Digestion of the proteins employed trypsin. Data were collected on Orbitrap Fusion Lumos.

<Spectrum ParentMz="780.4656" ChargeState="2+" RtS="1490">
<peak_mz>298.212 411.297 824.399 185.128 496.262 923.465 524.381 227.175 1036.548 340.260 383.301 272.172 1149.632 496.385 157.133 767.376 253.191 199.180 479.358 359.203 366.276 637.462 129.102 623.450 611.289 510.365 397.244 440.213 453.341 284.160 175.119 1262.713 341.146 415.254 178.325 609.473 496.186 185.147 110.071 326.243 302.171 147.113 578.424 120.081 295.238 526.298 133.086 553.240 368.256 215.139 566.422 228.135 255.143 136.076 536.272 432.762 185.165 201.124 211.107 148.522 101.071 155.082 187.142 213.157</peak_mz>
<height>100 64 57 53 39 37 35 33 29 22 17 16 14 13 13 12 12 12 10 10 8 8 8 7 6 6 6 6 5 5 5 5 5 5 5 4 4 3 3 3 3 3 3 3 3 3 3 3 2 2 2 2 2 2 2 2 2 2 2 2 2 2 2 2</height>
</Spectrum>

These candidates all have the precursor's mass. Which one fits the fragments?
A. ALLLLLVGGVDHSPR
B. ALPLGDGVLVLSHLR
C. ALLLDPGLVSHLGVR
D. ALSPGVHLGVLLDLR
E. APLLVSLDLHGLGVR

A, i.e. ALLLLLVGGVDHSPR.

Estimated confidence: 0.99
Peak assignments: 110.071 (imm(H)), 157.133 (a2), 175.119 (y1), 185.128 (b2), 199.180 (int(LL-CO)), 227.175 (int(LL)), 255.143 (y2-NH3), 272.172 (y2), 298.212 (b3), 326.243 (int(LLV)), 340.260 (int(LLL)), 359.203 (y3), 383.301 (a4), 411.297 (b4), 453.341 (int(LLLL)), 496.262 (y4), 496.385 (a5), 524.381 (b5), 609.473 (a6), 611.289 (y5), 637.462 (b6), 767.376 (y7), 824.399 (y8), 923.465 (y9), 1036.548 (y10), 1149.632 (y11), 1262.713 (y12)